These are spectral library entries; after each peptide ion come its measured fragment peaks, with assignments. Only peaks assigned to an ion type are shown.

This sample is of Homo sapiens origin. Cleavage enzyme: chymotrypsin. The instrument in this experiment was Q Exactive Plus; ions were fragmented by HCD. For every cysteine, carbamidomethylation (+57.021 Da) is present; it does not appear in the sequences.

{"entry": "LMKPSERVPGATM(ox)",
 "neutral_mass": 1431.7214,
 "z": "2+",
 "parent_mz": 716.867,
 "data": [[1060.507, 100, "y10"], [996.508, 49, "y10-CH4SO"], [594.806, 32, "y11++"], [217.137, 21, "a2"], [492.210, 18, "y5"], [166.052, 13, "y1"], [267.100, 11, "y2"], [562.803, 10, "y11-CH4SO++"], [1042.495, 9, "y10-H2O"], [1188.613, 9, "y11"], [245.133, 7, "b2"], [707.859, 7, "p-H2O++"], [842.464, 7, "b7"], [530.755, 7, "y10++"], [941.509, 6, "b8"], [586.294, 6, "y11-NH3++"], [585.797, 5, "y11-H2O++"], [963.447, 5, "y9"], [747.381, 4, "y7"], [660.327, 3, "y12++"], [569.305, 3, "int(PSERV)"]]}
Match probability: 0.99

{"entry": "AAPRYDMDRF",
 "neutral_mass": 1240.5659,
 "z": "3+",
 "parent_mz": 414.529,
 "data": [[550.253, 100, "y8++"], [115.087, 47, "a2"], [120.081, 22, "imm F"], [143.082, 20, "b2"], [532.251, 14, "int(PRYD)"], [322.187, 13, "y2"], [568.255, 12, "y4"], [136.076, 12, "imm Y"], [778.320, 9, "int(PRYDMD)"], [367.172, 8, "y8+++"], [437.213, 8, "y3"], [254.161, 8, "int(PR)"], [585.771, 8, "y9++"], [541.741, 7, "y8-NH3++"], [846.339, 6, "y6"], [166.086, 6, "y1"], [501.727, 5, "y7++"], [104.053, 4, "imm M"], [112.088, 3, "imm R-NH3"], [683.281, 3, "y5"], [305.161, 3, "y2-NH3"], [663.295, 2, "int(PRYDM)"], [493.212, 2, "y7-NH3++"]]}
Match probability: 0.99

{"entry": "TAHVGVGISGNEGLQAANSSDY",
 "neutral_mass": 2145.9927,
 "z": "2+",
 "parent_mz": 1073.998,
 "data": [[1292.667, 100, "b14"], [735.414, 83, "b8"], [1420.725, 80, "b15"], [1562.791, 69, "b17"], [1491.766, 65, "b16"], [202.081, 56, "int(NS)"], [565.310, 55, "b6"], [310.150, 53, "b3"], [746.374, 47, "b16++"], [404.140, 46, "int(NSSD)"], [622.328, 46, "b7"], [297.108, 43, "y2"], [822.437, 38, "b9"], [585.209, 38, "y5"], [1179.559, 36, "b13"], [409.217, 35, "b4"], [993.497, 33, "b11"], [855.346, 29, "y8"], [1122.547, 28, "b12"], [737.378, 27, "b16-H2O++"], [656.255, 25, "y6"], [182.081, 25, "y1"], [384.140, 25, "y3"], [466.239, 24, "b5"], [272.087, 24, "int(SSD-H2O)"], [1264.652, 24, "a14"], [737.869, 23, "b16-NH3++"], [861.446, 23, "b10-H2O"], [727.282, 23, "y7"], [110.071, 23, "imm H"], [471.168, 22, "y4"], [290.097, 21, "int(SSD)"], [710.257, 19, "y7-NH3"], [203.066, 19, "int(SD)"], [590.288, 19, "b13++"], [136.076, 18, "imm Y"], [186.088, 17, "int(AN)"], [710.857, 17, "b15++"], [772.883, 17, "b17-H2O++"]]}
Match probability: 0.99